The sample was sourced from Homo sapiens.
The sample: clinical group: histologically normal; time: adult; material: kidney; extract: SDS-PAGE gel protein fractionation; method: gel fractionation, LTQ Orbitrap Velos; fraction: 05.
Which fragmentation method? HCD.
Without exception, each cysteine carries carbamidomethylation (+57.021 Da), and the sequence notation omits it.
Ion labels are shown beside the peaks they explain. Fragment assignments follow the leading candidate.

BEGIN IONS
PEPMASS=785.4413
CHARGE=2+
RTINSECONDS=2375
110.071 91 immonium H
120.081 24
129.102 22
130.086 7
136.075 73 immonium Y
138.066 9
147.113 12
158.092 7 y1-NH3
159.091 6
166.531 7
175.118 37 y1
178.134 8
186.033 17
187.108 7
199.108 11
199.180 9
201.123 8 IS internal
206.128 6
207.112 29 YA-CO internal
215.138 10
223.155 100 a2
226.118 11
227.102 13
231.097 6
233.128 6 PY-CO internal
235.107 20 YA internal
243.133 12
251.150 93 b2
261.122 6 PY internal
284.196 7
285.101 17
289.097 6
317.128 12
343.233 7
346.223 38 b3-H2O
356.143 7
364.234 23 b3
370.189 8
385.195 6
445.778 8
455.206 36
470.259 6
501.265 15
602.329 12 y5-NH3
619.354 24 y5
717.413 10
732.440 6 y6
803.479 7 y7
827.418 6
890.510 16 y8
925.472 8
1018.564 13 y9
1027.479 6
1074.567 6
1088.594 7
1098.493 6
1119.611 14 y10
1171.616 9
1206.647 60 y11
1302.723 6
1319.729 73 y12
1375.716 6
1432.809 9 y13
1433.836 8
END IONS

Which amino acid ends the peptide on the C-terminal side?
Arginine (R).

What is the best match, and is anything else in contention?
HLISTQSAIPYALR
P(correct): 0.99

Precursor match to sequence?
Taking 785.4410 as the calculated m/z, the error equals +0.4 ppm.